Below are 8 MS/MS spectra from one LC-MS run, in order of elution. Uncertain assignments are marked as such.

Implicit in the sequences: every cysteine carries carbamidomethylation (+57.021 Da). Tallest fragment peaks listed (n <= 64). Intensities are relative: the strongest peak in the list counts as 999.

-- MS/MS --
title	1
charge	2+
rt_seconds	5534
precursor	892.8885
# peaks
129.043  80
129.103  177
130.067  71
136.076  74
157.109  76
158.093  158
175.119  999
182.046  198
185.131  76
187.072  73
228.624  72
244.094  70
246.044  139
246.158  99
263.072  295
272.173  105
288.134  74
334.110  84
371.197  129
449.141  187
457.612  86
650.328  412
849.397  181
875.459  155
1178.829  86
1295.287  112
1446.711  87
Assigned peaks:
175.119 y1
246.158 y2
650.328 y6
263.072 b2
334.110 b3
449.141 b4
157.109 y1-H2O
158.093 y1-NH3
187.072 int AD
244.094 int AN(+0.98)G
Top candidate: DM(+15.99)ADMIQQAN(+0.98)GAFEAR - 0.70; alternatively something unlisted - 0.30

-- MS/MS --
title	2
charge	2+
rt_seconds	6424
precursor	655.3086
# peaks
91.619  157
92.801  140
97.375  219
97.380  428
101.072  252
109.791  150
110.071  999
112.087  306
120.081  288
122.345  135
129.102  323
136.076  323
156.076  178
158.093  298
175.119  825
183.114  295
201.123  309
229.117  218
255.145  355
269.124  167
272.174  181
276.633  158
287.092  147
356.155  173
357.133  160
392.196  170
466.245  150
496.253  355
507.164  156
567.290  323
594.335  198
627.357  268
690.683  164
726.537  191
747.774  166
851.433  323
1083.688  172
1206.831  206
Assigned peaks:
175.119 y1
496.253 y4
567.290 y5
851.433 y8
229.117 b2
158.093 y1-NH3
392.196 y3-NH3
201.123 a2
112.087 Imm-R-NH3
120.081 Imm-F
Top candidate: LDDDGNLASFSR - 0.85; alternatively something unlisted - 0.15

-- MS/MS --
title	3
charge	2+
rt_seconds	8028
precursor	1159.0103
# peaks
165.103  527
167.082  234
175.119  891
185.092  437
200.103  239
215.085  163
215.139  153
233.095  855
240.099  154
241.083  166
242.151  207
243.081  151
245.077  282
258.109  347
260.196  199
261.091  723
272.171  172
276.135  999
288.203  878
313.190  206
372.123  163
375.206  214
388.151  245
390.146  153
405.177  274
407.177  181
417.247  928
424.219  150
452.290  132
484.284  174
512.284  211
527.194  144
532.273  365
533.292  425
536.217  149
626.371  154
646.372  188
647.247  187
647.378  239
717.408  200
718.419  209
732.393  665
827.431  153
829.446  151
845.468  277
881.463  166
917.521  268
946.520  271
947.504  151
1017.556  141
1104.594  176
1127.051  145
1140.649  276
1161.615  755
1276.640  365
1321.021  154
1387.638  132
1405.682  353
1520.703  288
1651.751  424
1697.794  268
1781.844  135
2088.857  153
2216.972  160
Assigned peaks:
175.119 y1
288.203 y2
417.247 y3
532.273 y4
732.393 y6
845.468 y7
946.520 y8
1017.556 y9
1104.594 y10
1161.615 y11
1276.640 y12
1405.682 y13
1520.703 y14
1651.751 y15
261.091 b2
536.217 b4
243.081 b2-H2O
390.146 b3-H2O
647.247 b5-H2O
233.095 a2
215.139 int TI
240.099 int QE-H2O
245.077 int DE
258.109 int QE
276.135 int FQ
405.177 int FQE
407.177 int MFQ
Top candidate: EMFQEMDEDGSATITVDELR via the M+1 peak - 0.99

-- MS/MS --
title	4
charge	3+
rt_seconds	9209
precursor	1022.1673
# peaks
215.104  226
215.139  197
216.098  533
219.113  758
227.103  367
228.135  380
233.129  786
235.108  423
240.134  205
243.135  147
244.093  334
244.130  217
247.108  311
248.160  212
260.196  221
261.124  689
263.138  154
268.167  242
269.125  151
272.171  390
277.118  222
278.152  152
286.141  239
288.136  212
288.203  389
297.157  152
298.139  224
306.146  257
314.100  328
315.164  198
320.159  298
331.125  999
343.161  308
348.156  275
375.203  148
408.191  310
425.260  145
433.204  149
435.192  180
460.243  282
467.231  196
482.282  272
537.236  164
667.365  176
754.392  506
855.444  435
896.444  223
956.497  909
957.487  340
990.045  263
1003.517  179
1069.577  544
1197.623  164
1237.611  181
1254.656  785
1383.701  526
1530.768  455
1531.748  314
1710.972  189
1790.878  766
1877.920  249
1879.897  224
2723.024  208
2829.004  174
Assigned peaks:
288.203 y2
425.260 y3
482.282 y4
667.365 y6
754.392 y7
855.444 y8
956.497 y9
1069.577 y10
1197.623 y11
1254.656 y12
1383.701 y13
1530.768 y14
1790.878 y16
1877.920 y17
219.113 b2
306.146 b3
288.136 b3-H2O
278.152 a3
215.104 int DV
215.139 int LT
216.098 int SQ
228.135 int GVA
233.129 int PY-CO
235.108 int FS
244.093 int QD
261.124 int PY
263.138 int VY
277.118 int FE
320.159 int VYG
331.125 int SQD
343.161 int QDV
348.156 int SPY
375.203 int GVAF
408.191 int PYF
537.236 int PYFE
Top candidate: AFSQDVYGVAFSPYFEGQLTTSGQGHIR via the M+2 peak - 0.95

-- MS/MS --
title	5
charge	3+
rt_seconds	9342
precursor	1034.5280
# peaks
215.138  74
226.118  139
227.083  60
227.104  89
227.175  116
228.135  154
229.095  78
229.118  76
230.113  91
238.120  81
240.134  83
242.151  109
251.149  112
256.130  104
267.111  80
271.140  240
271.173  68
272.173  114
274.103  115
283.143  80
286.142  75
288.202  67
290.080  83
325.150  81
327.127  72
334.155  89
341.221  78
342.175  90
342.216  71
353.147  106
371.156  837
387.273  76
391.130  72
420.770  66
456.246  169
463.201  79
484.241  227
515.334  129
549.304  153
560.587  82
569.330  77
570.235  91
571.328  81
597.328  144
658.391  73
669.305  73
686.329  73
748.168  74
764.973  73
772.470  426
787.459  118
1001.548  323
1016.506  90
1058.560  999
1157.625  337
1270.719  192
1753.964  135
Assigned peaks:
288.202 y2
387.273 y3
515.334 y4
772.470 y7
1001.548 y10
1058.560 y11
1157.625 y12
1270.719 y13
1753.964 y18
271.140 b3
686.329 b7
271.173 y2-NH3
570.235 b6-NH3
669.305 b7-NH3
238.120 int PTG-H2O
256.130 int PTG
274.103 int TGD
286.142 int GDI
341.221 int LQV
342.175 int NVQ
371.156 int PTGD
391.130 int TCE
484.241 int PTGDI
597.328 int PTGDIL
Top candidate: GNVQMGVTATCEVPTGDILVGGGDGSLQVLR via the M+1 peak - 0.90

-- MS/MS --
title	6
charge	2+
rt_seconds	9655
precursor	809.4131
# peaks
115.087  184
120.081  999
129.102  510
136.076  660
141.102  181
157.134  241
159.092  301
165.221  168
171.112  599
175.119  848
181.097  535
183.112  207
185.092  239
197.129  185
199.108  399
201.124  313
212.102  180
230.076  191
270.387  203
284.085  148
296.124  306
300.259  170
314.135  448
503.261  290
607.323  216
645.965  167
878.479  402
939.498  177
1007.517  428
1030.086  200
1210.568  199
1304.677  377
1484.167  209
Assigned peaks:
175.119 y1
607.323 y5
878.479 y8
1007.517 y9
1304.677 y12
199.108 b2
314.135 b3
503.261 y4-NH3
181.097 b2-H2O
296.124 b3-H2O
171.112 a2
183.112 int TV-H2O
185.092 int SP
201.124 int TV
120.081 Imm-F
Top candidate: PTDPTVEGTLSPTFR - 0.90

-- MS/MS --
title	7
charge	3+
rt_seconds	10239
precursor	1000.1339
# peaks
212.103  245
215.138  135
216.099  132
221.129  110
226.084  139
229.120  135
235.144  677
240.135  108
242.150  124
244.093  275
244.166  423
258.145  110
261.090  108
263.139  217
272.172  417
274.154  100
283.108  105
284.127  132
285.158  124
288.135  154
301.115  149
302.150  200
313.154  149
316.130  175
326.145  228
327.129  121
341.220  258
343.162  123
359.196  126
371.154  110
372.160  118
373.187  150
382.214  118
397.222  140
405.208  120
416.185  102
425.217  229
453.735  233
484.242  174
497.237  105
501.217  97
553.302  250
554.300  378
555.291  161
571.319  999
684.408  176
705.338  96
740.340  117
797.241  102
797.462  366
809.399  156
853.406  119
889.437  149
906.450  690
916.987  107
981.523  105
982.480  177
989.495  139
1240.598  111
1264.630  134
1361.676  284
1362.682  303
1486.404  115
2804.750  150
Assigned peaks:
809.399 y7
405.208 y7(2+)
906.450 y8
453.735 y8(2+)
705.338 y13(2+)
263.139 b2
889.437 y8-NH3
235.144 a2
Top candidate: YVNEGLLDNM(+15.99)EFFPGFAMPPNTANHR via the M+1 peak - 0.50; alternatively something unlisted - 0.50

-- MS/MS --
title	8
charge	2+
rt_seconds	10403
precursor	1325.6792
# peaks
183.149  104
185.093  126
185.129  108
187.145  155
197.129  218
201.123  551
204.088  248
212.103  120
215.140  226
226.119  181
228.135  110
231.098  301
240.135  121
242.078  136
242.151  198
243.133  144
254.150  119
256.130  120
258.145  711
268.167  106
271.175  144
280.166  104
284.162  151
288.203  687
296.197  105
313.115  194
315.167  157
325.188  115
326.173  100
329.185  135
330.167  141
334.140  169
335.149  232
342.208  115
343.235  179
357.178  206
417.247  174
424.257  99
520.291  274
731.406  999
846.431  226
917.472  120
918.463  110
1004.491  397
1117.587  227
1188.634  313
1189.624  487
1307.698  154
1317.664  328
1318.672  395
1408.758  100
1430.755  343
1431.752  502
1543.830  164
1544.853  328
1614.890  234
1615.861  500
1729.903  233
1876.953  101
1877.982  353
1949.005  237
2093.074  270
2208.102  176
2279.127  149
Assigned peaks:
288.203 y2
417.247 y3
731.406 y6
846.431 y7
917.472 y8
1004.491 y9
1117.587 y10
1188.634 y11
1317.664 y12
1430.755 y13
1543.830 y14
1614.890 y15
1729.903 y16
1876.953 y17
201.123 b2
258.145 b3
271.175 y2-NH3
240.135 b3-H2O
424.257 b5-H2O
185.129 int IA
215.140 int LE-CO
228.135 int NI
242.151 int GIA
243.133 int LE
315.167 int SNI
334.140 int AFD
357.178 int NIE
1318.672 y12 M+1
1431.752 y13 M+1
Top candidate: SLGIADGSAFDALLEALSADSNIELR via the M+2 peak - 0.99

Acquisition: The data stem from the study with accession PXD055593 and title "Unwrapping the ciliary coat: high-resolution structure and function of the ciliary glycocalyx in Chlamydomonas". The specimen is from Chlamydomonas reinhardtii. Protease for the digest: trypsin. Note that the data were acquired on Q Exactive HF with HCD fragmentation.